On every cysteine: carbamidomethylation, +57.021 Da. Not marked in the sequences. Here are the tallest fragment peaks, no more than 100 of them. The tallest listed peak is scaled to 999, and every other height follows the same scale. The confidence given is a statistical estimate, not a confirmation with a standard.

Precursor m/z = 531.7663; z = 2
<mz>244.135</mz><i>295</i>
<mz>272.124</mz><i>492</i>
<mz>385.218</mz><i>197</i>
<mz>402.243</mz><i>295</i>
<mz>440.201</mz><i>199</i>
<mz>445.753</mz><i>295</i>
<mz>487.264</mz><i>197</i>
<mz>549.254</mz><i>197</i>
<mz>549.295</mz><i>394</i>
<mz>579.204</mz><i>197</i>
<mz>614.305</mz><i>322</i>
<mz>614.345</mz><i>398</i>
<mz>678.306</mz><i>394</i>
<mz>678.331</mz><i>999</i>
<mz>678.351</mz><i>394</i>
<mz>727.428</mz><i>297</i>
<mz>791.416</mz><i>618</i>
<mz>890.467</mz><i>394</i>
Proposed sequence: GDVLEM(ox)NIR, secure, 99%
Modifications: oxidation on M6; Molecular formula: C43H75N13O16S; Matched intensity: 46%; Source protein: Probable quinol monooxygenase YgiN (ygiN, P0ADU3); Protein positions: 90-98; Taxon: Escherichia coli; Neutral mass: 1061.518 Da; Order not shown by the fragments: G1-D2, E5-M6, N7-R9
Peaks accounted for: 402.24 [y3], 678.33 [y5], 791.42 [y6], 890.47 [y7], 272.12 [b3], 385.22 [y3-NH3]

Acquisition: Sample origin: Escherichia coli. Recorded for this sample: extract: phosphopeptide enrichment. Peptides were produced with trypsin as the protease. Mass spectrometer: TripleTOF 5600.